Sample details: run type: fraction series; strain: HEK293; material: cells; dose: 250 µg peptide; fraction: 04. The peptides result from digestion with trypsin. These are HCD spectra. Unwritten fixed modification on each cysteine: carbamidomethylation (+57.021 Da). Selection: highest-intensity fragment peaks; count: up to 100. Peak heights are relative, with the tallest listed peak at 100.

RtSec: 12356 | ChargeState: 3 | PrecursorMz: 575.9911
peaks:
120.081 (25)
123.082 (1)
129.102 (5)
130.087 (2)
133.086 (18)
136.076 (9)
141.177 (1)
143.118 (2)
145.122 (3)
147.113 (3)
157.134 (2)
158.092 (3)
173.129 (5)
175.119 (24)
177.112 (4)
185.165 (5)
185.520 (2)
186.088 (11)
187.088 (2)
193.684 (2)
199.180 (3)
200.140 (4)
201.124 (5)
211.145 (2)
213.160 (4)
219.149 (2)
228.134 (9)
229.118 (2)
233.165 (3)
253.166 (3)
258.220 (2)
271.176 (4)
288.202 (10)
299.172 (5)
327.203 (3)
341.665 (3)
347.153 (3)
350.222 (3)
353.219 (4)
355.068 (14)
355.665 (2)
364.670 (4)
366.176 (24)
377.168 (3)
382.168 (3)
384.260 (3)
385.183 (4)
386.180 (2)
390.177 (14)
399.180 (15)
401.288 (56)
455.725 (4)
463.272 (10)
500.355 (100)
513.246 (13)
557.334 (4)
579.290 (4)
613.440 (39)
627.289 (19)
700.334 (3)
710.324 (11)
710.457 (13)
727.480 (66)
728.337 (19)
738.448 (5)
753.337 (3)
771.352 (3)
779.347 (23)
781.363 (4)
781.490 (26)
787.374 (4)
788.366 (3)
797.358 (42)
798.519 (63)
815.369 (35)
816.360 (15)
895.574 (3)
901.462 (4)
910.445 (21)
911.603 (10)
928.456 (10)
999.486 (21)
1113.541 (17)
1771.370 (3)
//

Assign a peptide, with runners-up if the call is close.
1. DLHFNTSIANLVILR - 0.99

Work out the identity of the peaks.
175.12 -> y1+, 288.20 -> y2+, 401.29 -> y3+, 500.36 -> y4+, 613.44 -> y5+, 727.48 -> y6+, 798.52 -> y7+, 911.60 -> y8+, 229.12 -> b2+, 366.18 -> b3+, 513.25 -> b4+, 627.29 -> b5+, 728.34 -> b6+, 364.67 -> b6++, 815.37 -> b7+, 928.46 -> b8+, 999.49 -> b9+, 1113.54 -> b10+, 158.09 -> y1-NH3+, 271.18 -> y2-NH3+, 384.26 -> y3-NH3+, 710.46 -> y6-NH3+, 781.49 -> y7-NH3+, 710.32 -> b6-H2O+, 355.67 -> b6-H2O++, 797.36 -> b7-H2O+, 399.18 -> b7-H2O++, 910.45 -> b8-H2O+, 455.73 -> b8-H2O++, 201.12 -> a2+, 787.37 -> a7+, 185.17 -> LV-CO internal, 186.09 -> AN internal, 200.14 -> NL-CO internal, 213.16 -> LV internal, 228.13 -> NL internal, 299.17 -> IAN internal, 327.20 -> NLV internal, 120.08 -> imm(F)

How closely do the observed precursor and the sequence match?
The calculated value is m/z 575.9931, and the resulting error is -3.4 ppm.

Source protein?
Tubulin delta chain (TUBD1, Q9UJT1), residues 335 to 349.